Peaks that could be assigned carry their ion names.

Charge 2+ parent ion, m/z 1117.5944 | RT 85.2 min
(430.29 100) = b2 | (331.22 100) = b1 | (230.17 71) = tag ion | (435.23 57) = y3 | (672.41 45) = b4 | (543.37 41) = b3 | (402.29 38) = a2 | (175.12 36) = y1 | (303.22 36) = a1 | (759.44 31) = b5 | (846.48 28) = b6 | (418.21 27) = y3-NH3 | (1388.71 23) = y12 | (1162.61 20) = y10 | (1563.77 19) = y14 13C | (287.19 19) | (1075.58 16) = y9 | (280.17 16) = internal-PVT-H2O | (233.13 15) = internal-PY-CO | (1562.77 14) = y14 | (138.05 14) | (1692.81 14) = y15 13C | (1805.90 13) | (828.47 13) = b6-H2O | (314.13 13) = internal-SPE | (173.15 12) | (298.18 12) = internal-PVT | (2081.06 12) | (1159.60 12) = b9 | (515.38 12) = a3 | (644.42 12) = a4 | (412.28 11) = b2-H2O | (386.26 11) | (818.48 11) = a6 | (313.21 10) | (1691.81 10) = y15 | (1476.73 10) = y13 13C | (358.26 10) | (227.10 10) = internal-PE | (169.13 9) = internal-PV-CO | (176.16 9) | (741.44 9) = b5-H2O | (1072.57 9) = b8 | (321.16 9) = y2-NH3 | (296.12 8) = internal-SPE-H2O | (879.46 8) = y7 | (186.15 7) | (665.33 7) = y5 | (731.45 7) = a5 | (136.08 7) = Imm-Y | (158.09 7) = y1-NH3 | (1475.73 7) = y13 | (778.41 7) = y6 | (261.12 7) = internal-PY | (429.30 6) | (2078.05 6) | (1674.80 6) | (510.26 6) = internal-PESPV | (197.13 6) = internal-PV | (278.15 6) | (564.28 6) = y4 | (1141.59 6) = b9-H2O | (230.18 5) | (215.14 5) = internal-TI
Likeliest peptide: [TMT6plex]-TVIESSPESPVTITEPYR
ID confidence: almost certain
Formula: C96[13C]4H161N22[15N]O34
Intensity explained: 87%
Bond coverage: 14 of 17
Taxon: Homo sapiens

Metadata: The analysed material came from Homo sapiens. Sample details: run type: fraction series; material: cells; fraction: 2. Protease for the digest: trypsin. The instrument in this experiment was Q Exactive HF; ions were fragmented by HCD.